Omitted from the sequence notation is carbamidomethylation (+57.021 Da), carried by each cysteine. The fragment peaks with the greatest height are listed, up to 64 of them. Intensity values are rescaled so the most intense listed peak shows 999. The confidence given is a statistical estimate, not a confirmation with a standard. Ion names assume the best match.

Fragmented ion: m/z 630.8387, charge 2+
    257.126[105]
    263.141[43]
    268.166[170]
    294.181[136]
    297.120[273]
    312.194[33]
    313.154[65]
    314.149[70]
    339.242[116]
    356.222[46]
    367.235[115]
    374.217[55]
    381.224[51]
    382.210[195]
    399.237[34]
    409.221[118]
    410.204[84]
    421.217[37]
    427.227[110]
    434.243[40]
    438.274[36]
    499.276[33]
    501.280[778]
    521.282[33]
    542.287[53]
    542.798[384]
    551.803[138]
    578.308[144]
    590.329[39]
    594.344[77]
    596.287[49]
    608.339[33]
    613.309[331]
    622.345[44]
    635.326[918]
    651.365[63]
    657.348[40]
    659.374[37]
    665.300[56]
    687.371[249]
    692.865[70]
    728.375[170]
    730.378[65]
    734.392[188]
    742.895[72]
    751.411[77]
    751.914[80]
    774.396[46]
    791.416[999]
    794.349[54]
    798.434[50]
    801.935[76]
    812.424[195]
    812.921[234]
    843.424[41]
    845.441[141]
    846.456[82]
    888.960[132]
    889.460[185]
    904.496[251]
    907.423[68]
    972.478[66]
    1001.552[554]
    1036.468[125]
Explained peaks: {"374.22": "y4+", "521.28": "y5+", "578.31": "y6+", "635.33": "y7+", "734.39": "y8+", "791.42": "y9+", "904.50": "y10+", "1001.55": "y11+", "501.28": "y11++", "551.80": "y12++", "774.40": "y9-NH3+", "542.80": "y12-H2O++", "608.34": "b7-H2O+", "268.17": "PLG internal", "294.18": "TPL-H2O internal", "312.19": "TPL internal", "367.24": "PLGV internal"}
Call: ASTPLGVGGFGAAR (99%)
Modifications: none
Chemical formula: C55H89N17O17
Intensity explained: 53%
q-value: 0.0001

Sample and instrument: Digested with trypsin. For these measurements the instrument was Orbitrap Exploris 480 and fragmentation was done by HCD.